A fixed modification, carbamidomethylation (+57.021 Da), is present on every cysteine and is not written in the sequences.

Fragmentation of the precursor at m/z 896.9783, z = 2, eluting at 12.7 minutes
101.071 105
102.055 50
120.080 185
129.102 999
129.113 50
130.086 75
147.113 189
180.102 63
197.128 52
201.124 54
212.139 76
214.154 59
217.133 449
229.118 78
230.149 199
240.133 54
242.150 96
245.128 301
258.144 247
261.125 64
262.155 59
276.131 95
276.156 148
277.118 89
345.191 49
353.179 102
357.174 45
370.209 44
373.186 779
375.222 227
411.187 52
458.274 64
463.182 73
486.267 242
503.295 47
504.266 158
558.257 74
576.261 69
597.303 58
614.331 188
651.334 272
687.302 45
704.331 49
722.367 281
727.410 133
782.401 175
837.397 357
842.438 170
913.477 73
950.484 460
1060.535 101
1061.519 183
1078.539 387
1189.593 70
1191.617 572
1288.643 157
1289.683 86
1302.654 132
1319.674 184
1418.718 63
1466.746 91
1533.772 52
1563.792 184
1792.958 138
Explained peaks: 147.11 = y1 +K | 276.16 = y2 +E | 375.22 = y3 +V | 504.27 = y4 +E | 651.33 = y5 +F | 722.37 = y6 +A | 837.40 = y7 +D | 950.48 = y8 +L | 1078.54 = y9 +Q | 1191.62 = y10 +L | 1319.67 = y11 +Q | 1466.75 = y12 +F | 1563.79 = y13 +P | 782.40 = y13²⁺ | 230.15 = b2 +TK | 1289.68 = b11 | 1418.72 = b12 +E | 129.10 = y1-H2O | 130.09 = y1-NH3 | 258.14 = y2-H2O | 1060.54 = y9-H2O | 1061.52 = y9-NH3 | 1302.65 = y11-NH3 | 212.14 = b2-H2O | 201.12 = internal LD-CO | 214.15 = internal QL-CO | 217.13 = internal PF-CO | 229.12 = internal LD | 242.15 = internal QL | 245.13 = internal PF | 276.13 = internal FQ | 277.12 = internal FE | 357.17 = internal QLD | 370.21 = internal QLQ | 373.19 = internal PFQ | 463.18 = internal DAFE | 486.27 = internal PFQL | 614.33 = internal PFQLQ | 727.41 = internal PFQLQL | 101.07 = immonium Q | 102.06 = immonium E | 120.08 = immonium F
First choice: TKPFQLQLDAFEVEK
Assignment confidence: very strong, 99%
Mass error: +0.8 ppm; Bond coverage: 13 of 14; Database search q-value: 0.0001; Order not fixed by the main ion series: T1-K2

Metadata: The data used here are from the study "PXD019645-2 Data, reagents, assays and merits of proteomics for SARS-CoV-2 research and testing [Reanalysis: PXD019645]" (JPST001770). Digested with trypsin. Which instrument? Orbitrap Fusion Lumos.